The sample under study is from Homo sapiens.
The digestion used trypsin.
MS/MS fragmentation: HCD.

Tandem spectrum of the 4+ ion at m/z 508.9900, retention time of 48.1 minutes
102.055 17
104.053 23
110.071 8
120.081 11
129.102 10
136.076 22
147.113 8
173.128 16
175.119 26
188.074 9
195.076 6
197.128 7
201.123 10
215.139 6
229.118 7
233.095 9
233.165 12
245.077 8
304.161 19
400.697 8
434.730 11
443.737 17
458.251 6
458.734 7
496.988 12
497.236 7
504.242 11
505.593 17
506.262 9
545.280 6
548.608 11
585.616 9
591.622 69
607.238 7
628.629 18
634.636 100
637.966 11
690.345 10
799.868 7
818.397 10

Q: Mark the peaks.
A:
ion	m/z
y1 +R	175.12
y2 +E	304.16
y4 +AE	504.24
y7^2+ +QQR	458.73
y12^3+	505.59
y13^3+ +E	548.61
y14^3+ +E	591.62
y15^3+ +E	634.64
a2	233.10
imm(E)	102.06
imm(M)	104.05

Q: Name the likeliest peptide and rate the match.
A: MEEEERLAEQQRAEER
Posterior probability: 99%

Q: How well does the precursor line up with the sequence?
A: The expected m/z is 508.9893, making the error +1.4 ppm.

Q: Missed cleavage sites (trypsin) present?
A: 2 altogether: after R6 and R12.

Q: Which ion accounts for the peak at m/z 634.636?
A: The peak at m/z 634.636 is the ion y15^3+, which here means the last 15 residues (EEEERLAEQQRAEER), charge 3+.